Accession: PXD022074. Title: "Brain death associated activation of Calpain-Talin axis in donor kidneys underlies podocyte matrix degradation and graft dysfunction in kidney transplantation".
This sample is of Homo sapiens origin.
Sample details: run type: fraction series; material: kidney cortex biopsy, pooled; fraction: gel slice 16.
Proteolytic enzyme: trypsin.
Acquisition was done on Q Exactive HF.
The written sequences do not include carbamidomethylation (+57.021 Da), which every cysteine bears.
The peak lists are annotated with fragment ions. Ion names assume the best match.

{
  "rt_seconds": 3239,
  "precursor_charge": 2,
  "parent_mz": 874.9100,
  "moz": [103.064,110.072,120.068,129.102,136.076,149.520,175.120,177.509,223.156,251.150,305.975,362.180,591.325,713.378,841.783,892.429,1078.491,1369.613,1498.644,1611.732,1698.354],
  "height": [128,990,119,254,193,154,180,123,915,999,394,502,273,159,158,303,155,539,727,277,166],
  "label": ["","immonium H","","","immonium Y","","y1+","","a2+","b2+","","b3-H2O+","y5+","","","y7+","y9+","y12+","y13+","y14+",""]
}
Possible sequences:
* HLEGAYADWDVVMSR, almost certain, 99%
PTMs: none; Chemical formula: C77H113N21O24S; Calculated mass: 1747.7988 Da; Precursor error: +3.8 ppm; Cleavages seen: 7 of 14; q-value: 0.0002; Protein match: Gamma-butyrobetaine dioxygenase (BBOX1, O75936); Location: 361-375; Precursor neutral mass: 1747.805 Da; Order not fixed by the main ion series: G4-Y6, A7-D8, W9-D10, V11-S14